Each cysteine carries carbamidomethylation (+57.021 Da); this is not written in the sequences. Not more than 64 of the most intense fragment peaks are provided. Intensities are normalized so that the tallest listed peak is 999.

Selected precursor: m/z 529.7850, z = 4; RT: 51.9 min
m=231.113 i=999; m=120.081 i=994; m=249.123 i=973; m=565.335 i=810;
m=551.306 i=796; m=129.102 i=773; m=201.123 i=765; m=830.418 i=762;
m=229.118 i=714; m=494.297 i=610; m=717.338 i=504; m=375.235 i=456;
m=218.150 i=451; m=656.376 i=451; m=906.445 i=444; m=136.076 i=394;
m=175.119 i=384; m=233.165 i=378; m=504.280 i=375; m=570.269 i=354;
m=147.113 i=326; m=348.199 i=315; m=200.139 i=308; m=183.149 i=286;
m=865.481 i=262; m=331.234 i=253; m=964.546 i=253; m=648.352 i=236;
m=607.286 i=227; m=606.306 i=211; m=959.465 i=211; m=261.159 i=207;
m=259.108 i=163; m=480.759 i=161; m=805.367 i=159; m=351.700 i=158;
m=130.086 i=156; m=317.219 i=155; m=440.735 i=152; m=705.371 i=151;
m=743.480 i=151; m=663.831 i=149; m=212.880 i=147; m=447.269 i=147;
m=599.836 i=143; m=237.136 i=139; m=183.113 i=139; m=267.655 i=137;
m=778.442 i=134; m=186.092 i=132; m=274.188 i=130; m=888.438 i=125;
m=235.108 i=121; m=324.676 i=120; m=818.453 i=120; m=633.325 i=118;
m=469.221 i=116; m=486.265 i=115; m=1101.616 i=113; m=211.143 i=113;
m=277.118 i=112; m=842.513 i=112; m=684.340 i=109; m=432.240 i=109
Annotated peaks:
120.081 → imm F
175.119 → y1
201.123 → a2
229.118 → b2
274.188 → y2
375.235 → y3
440.735 → y15++++
486.265 → y4-H2O
504.280 → y4
599.836 → b10++
633.325 → y5
656.376 → b11++
805.367 → y7
Best candidate: N(+0.98)LKPIKPMQFLGDEETVR
Reliability: 90%
Elemental formula: C94H154N24O29S; Calculated monoisotopic mass: 2115.1034 Da; Source protein: Phosphoglycerate mutase 1 (PGAM1, P18669); Observed mass: 2115.111 Da

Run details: The specimen is from Homo sapiens. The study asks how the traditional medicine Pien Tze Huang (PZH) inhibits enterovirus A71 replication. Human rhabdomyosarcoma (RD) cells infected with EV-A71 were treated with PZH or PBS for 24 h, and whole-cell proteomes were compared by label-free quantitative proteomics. Experimental condition: strain: RD cell line; EV-A71 strain H; material: cells; medium: DMEM with 2% FBS; treatment: EV-A71 infection + Pien Tze Huang; dose: 20 µg/mL Pien Tze Huang; MOI 0.01; time: 24 h. Proteolysis: trypsin. Note that the data were acquired on Q Exactive HF with HCD fragmentation.